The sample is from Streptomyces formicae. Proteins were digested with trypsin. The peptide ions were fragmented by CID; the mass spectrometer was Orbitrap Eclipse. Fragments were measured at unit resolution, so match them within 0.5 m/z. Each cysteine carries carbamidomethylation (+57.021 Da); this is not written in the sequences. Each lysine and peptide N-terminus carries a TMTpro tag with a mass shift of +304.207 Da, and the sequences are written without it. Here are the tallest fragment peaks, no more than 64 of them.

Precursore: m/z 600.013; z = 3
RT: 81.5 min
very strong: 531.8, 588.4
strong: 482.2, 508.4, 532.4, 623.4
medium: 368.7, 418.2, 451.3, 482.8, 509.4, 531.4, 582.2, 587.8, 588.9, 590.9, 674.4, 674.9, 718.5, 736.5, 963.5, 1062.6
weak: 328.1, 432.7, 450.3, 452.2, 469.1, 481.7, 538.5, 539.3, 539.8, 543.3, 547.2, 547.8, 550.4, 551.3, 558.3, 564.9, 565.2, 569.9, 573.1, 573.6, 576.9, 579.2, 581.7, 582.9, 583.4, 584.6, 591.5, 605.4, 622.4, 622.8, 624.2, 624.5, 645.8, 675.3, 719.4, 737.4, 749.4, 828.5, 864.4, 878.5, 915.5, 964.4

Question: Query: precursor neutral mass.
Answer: Take the m/z, subtract 1.00728, multiply what remains by 3, and you get 1797.017 Da.

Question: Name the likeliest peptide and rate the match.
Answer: {"MLAEDVVIDGK": 0.99}

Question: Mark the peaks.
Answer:
* 451.3 = y1
* 508.4 = y2
* 623.4 = y3
* 736.5 = y4
* 418.2 = y5^2
* 749.4 = b4
* 864.4 = b5
* 963.5 = b6
* 482.2 = b6^2
* 1062.6 = b7
* 531.8 = b7^2
* 588.4 = b8^2
* 645.8 = b9^2
* 674.4 = b10^2
* 605.4 = y3-18
* 718.5 = y4-18
* 531.4 = b2-18
* 452.2 = y1 13C
* 509.4 = y2 13C
* 719.4 = y4-18 13C
* 737.4 = y4 13C
* 964.4 = b6 13C

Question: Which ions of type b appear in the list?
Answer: b4, b5, b6, b7, b8, b9 and b10.

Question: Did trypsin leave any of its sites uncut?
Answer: No site was missed.

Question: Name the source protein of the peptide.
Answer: DNA-directed RNA polymerase subunit beta' (rpoC, A0A291QEE4), residues 919 to 929.